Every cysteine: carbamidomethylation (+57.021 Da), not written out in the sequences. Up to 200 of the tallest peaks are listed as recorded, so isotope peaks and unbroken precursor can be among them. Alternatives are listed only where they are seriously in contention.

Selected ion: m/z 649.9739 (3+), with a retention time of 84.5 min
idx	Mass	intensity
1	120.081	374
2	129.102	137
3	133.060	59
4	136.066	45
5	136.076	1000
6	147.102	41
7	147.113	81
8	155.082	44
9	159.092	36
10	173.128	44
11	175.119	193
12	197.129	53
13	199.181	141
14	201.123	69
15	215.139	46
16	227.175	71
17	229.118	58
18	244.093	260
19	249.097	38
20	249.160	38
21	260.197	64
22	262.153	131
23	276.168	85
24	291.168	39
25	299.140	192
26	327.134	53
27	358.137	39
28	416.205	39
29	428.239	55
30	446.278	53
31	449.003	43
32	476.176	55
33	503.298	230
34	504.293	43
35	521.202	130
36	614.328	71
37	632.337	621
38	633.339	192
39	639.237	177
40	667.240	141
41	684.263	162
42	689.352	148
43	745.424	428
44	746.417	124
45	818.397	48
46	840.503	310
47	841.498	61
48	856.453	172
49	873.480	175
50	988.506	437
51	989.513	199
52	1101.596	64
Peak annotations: 175.119 -> y_1 | 276.168 -> y_2 | 503.298 -> y_4 | 632.337 -> y_5 | 745.424 -> y_6 | 873.480 -> y_7 | 988.506 -> y_8 | 1101.596 -> y_9 | 327.134 -> b_2 | 684.263 -> b_6 | 614.328 -> y_5-H2O | 856.453 -> y_7-NH3 | 428.239 -> y_7-H2O++ | 667.240 -> b_6-NH3 | 299.140 -> a_2 | 197.129 -> internal LT-H2O | 201.123 -> internal ID-CO | 215.139 -> internal LT | 229.118 -> internal ID | 244.093 -> internal NE | 358.137 -> internal GGNE | 136.076 -> imm. Y | 633.339 -> y_5 isotope | 989.513 -> y_8 isotope
Possible sequences:
1) YYGGNEYIDQIENLTR (prob. 0.99)
Modifications: none
Molecular formula: C86H126N22O30
Calculated monoisotopic mass: 1946.9010 Da
Explained intensity: 66%
Bonds covered: 10 of 15
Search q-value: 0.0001

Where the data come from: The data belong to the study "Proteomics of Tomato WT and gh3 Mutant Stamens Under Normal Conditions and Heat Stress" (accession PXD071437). Sample species: Solanum lycopersicum. Sample conditions: strain: Micro-Tom; material: stamens from 10 mm floral buds. Digest: trypsin. Instrument | Q Exactive.